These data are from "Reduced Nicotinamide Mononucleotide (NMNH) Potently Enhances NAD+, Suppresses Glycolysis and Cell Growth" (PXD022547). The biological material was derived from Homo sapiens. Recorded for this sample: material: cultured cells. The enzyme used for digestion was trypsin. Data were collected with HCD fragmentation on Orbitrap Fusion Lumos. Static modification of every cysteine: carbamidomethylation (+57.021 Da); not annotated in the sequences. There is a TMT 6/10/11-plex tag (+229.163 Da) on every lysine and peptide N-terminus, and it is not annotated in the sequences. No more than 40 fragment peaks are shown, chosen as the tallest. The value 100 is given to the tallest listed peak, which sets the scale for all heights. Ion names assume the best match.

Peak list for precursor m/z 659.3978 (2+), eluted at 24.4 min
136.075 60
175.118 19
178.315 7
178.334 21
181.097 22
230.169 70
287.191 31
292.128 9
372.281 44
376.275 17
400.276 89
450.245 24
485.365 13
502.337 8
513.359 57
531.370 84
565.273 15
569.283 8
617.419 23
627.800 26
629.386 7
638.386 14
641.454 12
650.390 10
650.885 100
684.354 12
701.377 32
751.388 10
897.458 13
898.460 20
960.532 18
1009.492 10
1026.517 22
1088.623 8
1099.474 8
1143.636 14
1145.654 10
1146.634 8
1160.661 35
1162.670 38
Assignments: intact tag (230.17) | y1 (376.28) | y3 (617.42) | prec-H2O^2+ (650.39) | prec-NH3^2+ (650.89) | b4-NH3 (684.35) | b4 (701.38)
Candidate peptides:
1) AREDLQK (prob. 85%)
2) another sequence or form (prob. 15%)
Chemical formula: C51[13C]8H102N14[15N]2O17; Mass error: -0.6 ppm; Matched intensity: 25%; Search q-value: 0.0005; Measured neutral mass: 1316.781 Da; Order not fixed by the main ion series: A1-D4, L5-Q6